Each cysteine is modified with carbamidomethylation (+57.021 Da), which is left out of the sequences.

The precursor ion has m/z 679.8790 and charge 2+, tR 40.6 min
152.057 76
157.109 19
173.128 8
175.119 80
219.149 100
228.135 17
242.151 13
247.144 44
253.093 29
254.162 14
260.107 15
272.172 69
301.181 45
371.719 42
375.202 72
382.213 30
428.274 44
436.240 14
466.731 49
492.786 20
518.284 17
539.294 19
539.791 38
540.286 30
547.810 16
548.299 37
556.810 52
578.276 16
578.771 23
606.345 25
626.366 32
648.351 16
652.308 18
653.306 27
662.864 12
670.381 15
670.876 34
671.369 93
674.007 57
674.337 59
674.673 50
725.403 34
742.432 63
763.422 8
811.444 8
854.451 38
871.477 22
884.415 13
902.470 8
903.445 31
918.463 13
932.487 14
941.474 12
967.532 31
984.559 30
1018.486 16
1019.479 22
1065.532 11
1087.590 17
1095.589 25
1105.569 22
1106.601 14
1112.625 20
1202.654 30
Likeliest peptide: FVQLEGKERPR
Estimated confidence: confident
Elemental formula: C60H99N19O17
Calculated mass: 1357.7466 Da
Precursor mass error: -2.3 ppm
Share of listed intensity explained: 56%
Bond coverage: 8 of 10
Taxon: Ruegeria pomeroyi
Assigned peaks: 219.149: a2, 671.369: parent-NH3++, 175.119: y1, 375.202: b3, 272.172: y2, 742.432: y6, 556.810: y9++, 428.274: y3, 247.144: b2, 371.719: y6++, 854.451: y7-NH3, 548.299: y9-NH3++, 725.403: y6-NH3, 670.876: parent-H2O++, 967.532: y8-NH3, 540.286: y4-NH3, 984.559: y8, 1095.589: y9-NH3, 606.345: y10++, 871.477: y7, 1112.625: y9, 492.786: y8++, 157.109: y1-H2O, 228.135: internal VQ, 1087.590: b9, 547.810: y9-H2O++, 254.162: y2-H2O, 436.240: y7++, 242.151: internal QL

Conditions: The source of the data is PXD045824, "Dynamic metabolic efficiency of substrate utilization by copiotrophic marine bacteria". The study's record names Alteromonas macleodii and Ruegeria pomeroyi DSS-3. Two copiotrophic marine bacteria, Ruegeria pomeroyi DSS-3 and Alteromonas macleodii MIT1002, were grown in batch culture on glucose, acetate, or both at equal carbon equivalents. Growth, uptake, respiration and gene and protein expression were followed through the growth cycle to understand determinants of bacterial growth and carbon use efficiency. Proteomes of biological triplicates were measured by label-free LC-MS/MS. Conditions of this sample: strain: DSS-3; material: cells; medium: glucose + acetate. Digestion was done with trypsin. Spectra from Orbitrap Fusion.